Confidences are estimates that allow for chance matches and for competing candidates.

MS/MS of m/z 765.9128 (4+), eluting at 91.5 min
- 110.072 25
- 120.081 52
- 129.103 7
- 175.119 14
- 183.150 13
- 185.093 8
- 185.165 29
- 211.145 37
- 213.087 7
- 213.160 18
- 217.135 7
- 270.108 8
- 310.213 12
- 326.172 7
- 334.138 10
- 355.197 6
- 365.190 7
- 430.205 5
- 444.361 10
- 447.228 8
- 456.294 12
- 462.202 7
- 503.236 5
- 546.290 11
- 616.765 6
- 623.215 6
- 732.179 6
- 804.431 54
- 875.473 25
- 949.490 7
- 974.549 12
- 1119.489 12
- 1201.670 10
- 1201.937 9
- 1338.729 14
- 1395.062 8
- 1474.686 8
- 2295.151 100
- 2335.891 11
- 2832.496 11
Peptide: VLAFDPLVPDGIGEDAIHNIVAPFINSAR 90%
Modifications: none
Molecular formula: C140H218N36O41
Precursor error: +4.6 ppm
Intensity explained: 62%
Source protein: Dipeptidase (HMPREF9195_01926, A0AA87NL07)
Location: 113-141
Precursor neutral mass: 3059.622 Da
Order not fixed by the main ion series: V1-L2, A3-D5, P6-I17, N19-I20, P23-I25, N26-A28
Fragment annotation: 110.07 -> H immonium, 120.08 -> F immonium, 175.12 -> y1+, 183.15 -> PL-CO internal, 185.09 -> DP-CO internal, 185.17 -> a2+, 211.15 -> PL internal, 213.09 -> DP internal, 213.16 -> b2+, 270.11 -> PDG internal, 310.21 -> PLV internal, 326.17 -> DPL internal, 334.14 -> AFD internal, 365.19 -> IHN internal, 430.21 -> y4-NH3+, 447.23 -> y4+, 546.29 -> b5+, 804.43 -> y7+, 875.47 -> y8+, 974.55 -> y9+, 1201.67 -> y11+, 1338.73 -> y12+

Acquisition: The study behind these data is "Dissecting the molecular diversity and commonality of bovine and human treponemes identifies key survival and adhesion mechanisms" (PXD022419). Recorded for this sample: material: cell pellet. For digestion, trypsin was used. Instrument = Q Exactive.